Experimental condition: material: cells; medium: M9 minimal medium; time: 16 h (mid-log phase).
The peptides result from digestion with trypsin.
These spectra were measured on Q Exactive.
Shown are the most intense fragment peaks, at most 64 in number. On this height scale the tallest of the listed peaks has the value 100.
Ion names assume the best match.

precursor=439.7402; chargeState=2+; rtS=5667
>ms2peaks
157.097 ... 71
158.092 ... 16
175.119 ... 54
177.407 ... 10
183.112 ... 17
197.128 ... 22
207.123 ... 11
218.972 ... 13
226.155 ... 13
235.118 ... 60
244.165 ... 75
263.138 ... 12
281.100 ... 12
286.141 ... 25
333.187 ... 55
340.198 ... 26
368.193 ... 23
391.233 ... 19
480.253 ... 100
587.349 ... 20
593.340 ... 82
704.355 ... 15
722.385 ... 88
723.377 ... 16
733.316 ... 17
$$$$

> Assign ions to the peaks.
{"175.119": "y1 +R", "333.187": "y3 +GT", "480.253": "y4 +F", "593.340": "y5 +L", "722.385": "y6 +E", "157.097": "b2 +GV", "286.141": "b3 +E", "704.355": "b7", "158.092": "y1-NH3"}

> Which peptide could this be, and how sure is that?
- GVELFGTR - 99%

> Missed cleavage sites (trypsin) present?
No missed sites.

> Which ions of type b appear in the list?
b2, b3 and b7.

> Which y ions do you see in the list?
y1, y3, y4, y5 and y6.

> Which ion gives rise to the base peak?
It is y4 at m/z 480.253: the last 4 residues (FGTR), charge 1+.